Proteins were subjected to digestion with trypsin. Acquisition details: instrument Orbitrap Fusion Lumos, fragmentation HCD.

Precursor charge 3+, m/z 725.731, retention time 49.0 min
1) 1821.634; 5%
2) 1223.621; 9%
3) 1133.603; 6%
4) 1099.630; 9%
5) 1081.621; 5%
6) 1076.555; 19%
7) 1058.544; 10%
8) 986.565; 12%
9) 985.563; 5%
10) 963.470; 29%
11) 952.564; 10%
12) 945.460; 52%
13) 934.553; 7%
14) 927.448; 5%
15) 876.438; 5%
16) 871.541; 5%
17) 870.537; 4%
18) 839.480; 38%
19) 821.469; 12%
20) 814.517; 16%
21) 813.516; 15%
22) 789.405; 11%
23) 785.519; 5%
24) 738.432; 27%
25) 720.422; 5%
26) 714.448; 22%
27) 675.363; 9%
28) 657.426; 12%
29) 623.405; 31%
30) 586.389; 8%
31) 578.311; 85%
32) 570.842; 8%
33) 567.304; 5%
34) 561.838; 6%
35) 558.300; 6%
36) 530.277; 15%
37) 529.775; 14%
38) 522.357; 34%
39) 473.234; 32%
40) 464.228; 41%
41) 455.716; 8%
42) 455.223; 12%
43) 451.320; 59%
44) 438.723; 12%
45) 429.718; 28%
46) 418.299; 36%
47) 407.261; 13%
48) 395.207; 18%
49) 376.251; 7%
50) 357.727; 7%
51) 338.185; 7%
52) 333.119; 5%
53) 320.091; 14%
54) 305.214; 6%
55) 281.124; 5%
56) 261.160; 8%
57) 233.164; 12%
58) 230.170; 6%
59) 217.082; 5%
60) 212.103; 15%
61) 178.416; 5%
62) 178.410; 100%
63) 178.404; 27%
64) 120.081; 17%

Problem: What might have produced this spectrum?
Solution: [+304.2071]-ASDPNSSIFLTDTAK[+304.2071]
Reliability: 0.99
Lower-ranked matches: nothing close

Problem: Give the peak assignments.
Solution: 120.08 -> imm F, 212.10 -> int PN, 217.08 -> int TD, 233.16 -> int IF-CO, 261.16 -> int IF, 305.21 -> intact tag, 376.25 -> b1, 451.32 -> y1, 522.36 -> y2, 578.31 -> b3, 623.41 -> y3, 675.36 -> b4, 720.42 -> y4-H2O, 738.43 -> y4, 789.41 -> b5, 821.47 -> y5-H2O, 839.48 -> y5, 876.44 -> b6, 934.55 -> y6-H2O, 945.46 -> b7-H2O, 952.56 -> y6, 963.47 -> b7, 1058.54 -> b8-H2O, 1076.56 -> b8, 1081.62 -> y7-H2O, 1099.63 -> y7, 1223.62 -> b9

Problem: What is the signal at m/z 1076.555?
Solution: m/z 1076.555: b8, the first 8 residues (ASDPNSSI), charge 1+.

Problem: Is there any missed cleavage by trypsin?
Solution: Zero missed sites.